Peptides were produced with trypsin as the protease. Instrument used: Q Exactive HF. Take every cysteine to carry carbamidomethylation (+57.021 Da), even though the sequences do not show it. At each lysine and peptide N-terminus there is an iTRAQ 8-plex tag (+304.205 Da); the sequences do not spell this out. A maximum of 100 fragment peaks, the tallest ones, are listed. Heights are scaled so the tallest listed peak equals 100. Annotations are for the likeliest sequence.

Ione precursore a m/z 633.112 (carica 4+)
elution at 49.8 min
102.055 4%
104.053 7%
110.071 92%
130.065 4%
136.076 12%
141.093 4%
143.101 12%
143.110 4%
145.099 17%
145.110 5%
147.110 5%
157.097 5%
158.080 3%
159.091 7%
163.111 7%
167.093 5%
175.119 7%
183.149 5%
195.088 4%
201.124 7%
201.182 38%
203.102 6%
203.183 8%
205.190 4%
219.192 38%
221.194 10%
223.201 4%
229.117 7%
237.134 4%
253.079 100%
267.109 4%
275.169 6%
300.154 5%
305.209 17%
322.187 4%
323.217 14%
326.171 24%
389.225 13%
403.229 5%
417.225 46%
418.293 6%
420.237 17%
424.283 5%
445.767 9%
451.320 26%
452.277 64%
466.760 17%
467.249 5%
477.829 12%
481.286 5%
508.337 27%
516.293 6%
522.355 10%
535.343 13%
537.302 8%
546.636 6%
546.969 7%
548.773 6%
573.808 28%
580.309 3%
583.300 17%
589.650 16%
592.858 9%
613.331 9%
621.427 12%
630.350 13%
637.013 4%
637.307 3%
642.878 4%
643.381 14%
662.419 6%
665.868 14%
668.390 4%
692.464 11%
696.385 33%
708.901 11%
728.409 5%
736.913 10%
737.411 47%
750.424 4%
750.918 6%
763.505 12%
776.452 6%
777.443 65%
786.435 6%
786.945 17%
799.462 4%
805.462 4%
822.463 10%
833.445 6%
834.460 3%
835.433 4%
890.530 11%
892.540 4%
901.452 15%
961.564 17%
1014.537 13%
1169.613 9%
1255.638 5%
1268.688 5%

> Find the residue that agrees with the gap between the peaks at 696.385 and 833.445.
Gap of 137.060 observed, consistent with residue mass 137.059 for histidine (H).

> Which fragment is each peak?
102.055 -> E immonium; 110.071 -> H immonium; 136.076 -> Y immonium; 300.154 -> int DLA; 305.209 -> tag ion; 417.225 -> b4^2; 420.237 -> b1; 451.320 -> y1; 466.760 -> b5^2; 508.337 -> y2; 516.293 -> b6^2; 546.636 -> b12^3; 546.969 -> b12^3 M+1; 573.808 -> b7^2; 583.300 -> b2; 589.650 -> b13^3; 613.331 -> b14^3; 621.427 -> y3; 630.350 -> b8^2; 637.013 -> b15^3; 665.868 -> b9^2; 668.390 -> a3; 692.464 -> y4; 696.385 -> b3; 750.918 -> b11^2; 763.505 -> y5; 799.462 -> y13^2; 833.445 -> b4; 892.540 -> y6

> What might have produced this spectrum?
DYIHVVDLALGHEAALGK
Assignment confidence: 99%